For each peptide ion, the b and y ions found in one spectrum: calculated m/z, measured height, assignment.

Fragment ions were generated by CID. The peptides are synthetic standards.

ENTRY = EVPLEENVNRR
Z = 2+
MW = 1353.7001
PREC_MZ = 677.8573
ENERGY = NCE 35
Product m/z, norm. int., annotation
613.336, 999, y10++
563.802, 951, y9++
394.212, 166, y6++
658.374, 119, y5
329.691, 95, y5++
1180.596, 71, b10
787.417, 48, y6
458.733, 24, y7++
697.340, 24, b6
1126.596, 24, y9

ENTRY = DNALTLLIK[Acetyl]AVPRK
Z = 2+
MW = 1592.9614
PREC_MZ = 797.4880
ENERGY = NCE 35
Product m/z, norm. int., annotation
400.267, 999, y3
740.478, 979, y6
853.562, 949, y7
966.646, 819, y8
1180.778, 619, y10
570.372, 559, y5
499.335, 549, y4
1079.730, 529, y9
1095.641, 430, b10
741.414, 360, b7
854.498, 350, b8
724.435, 310, b13++
1194.709, 300, b11
739.974, 270, y13++
1024.604, 220, b9
590.892, 160, y10++
301.114, 150, b3
647.434, 150, y11++
682.953, 140, y12++
628.330, 110, b6
1293.862, 80, y11
515.246, 70, b5
1447.863, 70, b13
414.198, 50, b4
230.077, 40, b2
540.369, 40, y9++
483.827, 30, y8++
303.214, 20, y2
427.285, 10, y7++
548.324, 10, b10++
1364.899, 10, y12

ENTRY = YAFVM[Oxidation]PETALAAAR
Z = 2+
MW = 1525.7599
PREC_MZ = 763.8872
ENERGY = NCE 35
Product m/z, norm. int., annotation
899.495, 999, y9
646.837, 549, y12++
682.356, 420, y13++
1046.530, 360, y10
628.280, 290, b5
382.176, 120, b3
1145.598, 110, y11
523.769, 90, y10++
481.245, 80, b4
725.333, 80, b6
673.399, 70, y7
388.230, 60, y4
501.314, 60, y5
573.303, 60, y11++
1139.544, 50, b10
337.203, 40, y7++
572.352, 40, y6
1210.581, 40, b11
1363.704, 40, y13
317.193, 30, y3
802.442, 30, y8
854.375, 30, b7
955.423, 30, b8
1026.460, 30, b9
1281.618, 30, b12
235.108, 20, b2
450.251, 20, y9++
1292.667, 20, y12
246.156, 10, y2

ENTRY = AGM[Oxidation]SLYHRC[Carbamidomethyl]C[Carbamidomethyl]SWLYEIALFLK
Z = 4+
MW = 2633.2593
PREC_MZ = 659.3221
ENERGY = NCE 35
Product m/z, norm. int., annotation
819.852, 999, b13++
965.905, 789, b15++
644.273, 599, b15+++
591.386, 539, y5
901.384, 380, b14++
704.471, 370, y6
705.646, 340, b17+++
833.513, 310, y7
520.349, 290, y4
681.967, 260, b16+++
601.258, 240, b14+++
763.310, 220, b12++
498.792, 140, y8++
792.364, 140, b19+++
407.265, 130, y3
546.739, 130, b9++
509.209, 110, b12+++
743.341, 100, b18+++
626.755, 90, b10++
996.576, 90, y8
352.739, 80, y6++
648.374, 70, y10++
787.062, 70, y18+++
1022.447, 70, b16++
639.281, 60, b6
836.074, 60, y19+++
417.260, 50, y7++
620.316, 50, y14+++
776.340, 40, b7
830.059, 40, b20+++
851.920, 40, y13++
932.441, 40, b8
1057.966, 40, b17++
1114.508, 40, b18++
260.197, 30, y2
260.678, 30, y4++
476.217, 30, b5
670.271, 30, b11++
758.052, 30, y17+++
771.905, 30, y12++
296.197, 20, y5++
447.183, 20, b11+++
466.724, 20, b8++
555.334, 20, y9++
720.357, 20, y16+++
998.500, 20, y15++
1188.042, 20, b19++
276.101, 10, b3
363.133, 10, b4
388.673, 10, b7++
418.172, 10, b10+++
855.081, 10, y20+++

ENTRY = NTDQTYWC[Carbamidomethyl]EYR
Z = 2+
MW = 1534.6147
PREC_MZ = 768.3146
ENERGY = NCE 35
Product m/z, norm. int., annotation
813.335, 999, y5
627.255, 589, y4
976.398, 539, y6
1077.446, 420, y7
723.294, 290, b6
1320.531, 250, y9
909.374, 180, b7
1205.504, 170, y8
560.231, 160, b5
467.225, 130, y3
338.182, 120, y2
660.769, 120, y9++
711.293, 100, y10++
459.183, 80, b4
603.256, 80, y8++
1198.447, 70, b9
1069.404, 50, b8
1361.510, 50, b10
331.125, 30, b3
216.098, 10, b2

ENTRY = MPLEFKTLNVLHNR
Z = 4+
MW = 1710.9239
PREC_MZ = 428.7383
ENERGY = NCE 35
Product m/z, norm. int., annotation
527.635, 999, y13+++
414.575, 80, y10+++
495.284, 60, y12+++
685.881, 30, y11++
471.227, 20, b4
483.778, 20, y8++
587.320, 10, b10++

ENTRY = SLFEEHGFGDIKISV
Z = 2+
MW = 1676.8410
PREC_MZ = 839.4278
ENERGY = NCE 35
Product m/z, norm. int., annotation
737.372, 999, b13++
1232.558, 549, b11
1119.474, 490, b10
780.888, 470, b14++
559.381, 190, y5
935.520, 180, y9
1360.653, 160, b12
680.830, 140, b12++
743.336, 140, b6
947.426, 140, b8
739.370, 130, y13++
1072.579, 110, y10
446.297, 100, y4
731.430, 100, y7
800.357, 70, b7
560.241, 50, b10++
1004.447, 50, b9
1201.621, 50, y11
665.836, 40, y12++
674.408, 40, y6
606.277, 30, b5
878.498, 30, y8
318.202, 20, y3
477.234, 20, b4
601.314, 20, y11++
795.912, 20, y14++
1330.664, 20, y12
1477.732, 10, y13

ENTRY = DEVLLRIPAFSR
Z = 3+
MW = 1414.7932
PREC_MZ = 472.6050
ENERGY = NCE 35
Product m/z, norm. int., annotation
586.369, 999, y10++
536.835, 859, y9++
577.309, 669, y5
480.257, 649, y4
289.158, 599, y5++
245.077, 470, b2
363.711, 370, b6++
344.145, 270, b3
420.253, 250, b7++
726.414, 230, b6
423.751, 220, y7++
839.499, 170, b7
457.229, 150, b4
409.219, 90, y3
690.393, 60, y6
345.700, 50, y6++
175.119, 40, y1
205.113, 40, y3++
570.313, 40, b5
262.151, 10, y2
504.298, 10, b9++

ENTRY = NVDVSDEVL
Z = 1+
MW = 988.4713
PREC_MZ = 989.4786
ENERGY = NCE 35
Product m/z, norm. int., annotation
858.384, 999, b8
759.316, 210, b7
630.273, 40, b6
329.146, 20, b3
428.214, 20, b4
562.272, 20, y5
661.340, 20, y6
776.367, 20, y7

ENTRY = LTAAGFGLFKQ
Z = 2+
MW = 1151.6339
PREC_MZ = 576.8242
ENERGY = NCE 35
Product m/z, norm. int., annotation
561.303, 999, b6
1006.572, 869, b10
938.509, 559, y9
796.435, 519, y7
592.345, 310, y5
878.477, 290, b9
867.472, 270, y8
422.240, 240, y3
739.414, 200, y6
275.171, 190, y2
469.758, 170, y9++
731.409, 170, b8
503.790, 140, b10++
520.282, 140, y10++
535.324, 140, y4
215.139, 110, b2
357.213, 110, b4
414.235, 60, b5
1039.557, 50, y10
618.325, 40, b7
286.176, 30, b3
434.240, 20, y8++
398.721, 10, y7++

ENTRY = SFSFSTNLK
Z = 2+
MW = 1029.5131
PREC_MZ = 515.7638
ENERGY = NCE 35
Product m/z, norm. int., annotation
796.420, 999, y7
235.108, 310, b2
562.320, 210, y5
709.388, 190, y6
322.140, 80, b3
475.287, 80, y4
374.240, 30, y3
469.208, 30, b4
472.248, 30, y8++
556.240, 30, b5
398.714, 20, y7++
884.415, 20, b8
260.197, 10, y2

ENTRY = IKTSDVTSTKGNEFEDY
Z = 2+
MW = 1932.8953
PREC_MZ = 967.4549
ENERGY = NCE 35
Product m/z, norm. int., annotation
876.918, 999, b16++
819.404, 310, b15++
1290.548, 250, y11
1061.584, 160, b10
1189.501, 160, y10
1389.617, 160, y12
644.361, 120, b6
1692.724, 120, y15
1361.691, 110, b13
545.293, 100, b5
745.409, 100, b7
754.883, 90, b14++
1102.469, 90, y9
1001.421, 80, y8
933.489, 70, b9
832.441, 60, b8
1591.676, 60, y14
910.913, 50, y16++
1232.648, 50, b12
573.219, 40, y4
645.778, 40, y11++
873.326, 40, y7
1508.759, 40, b14
531.295, 30, b10++
681.349, 30, b13++
616.828, 20, b12++
796.342, 20, y14++
1118.605, 20, b11
1504.644, 20, y13
343.234, 10, b3
430.266, 10, b4
559.806, 10, b11++
702.262, 10, y5
846.865, 10, y15++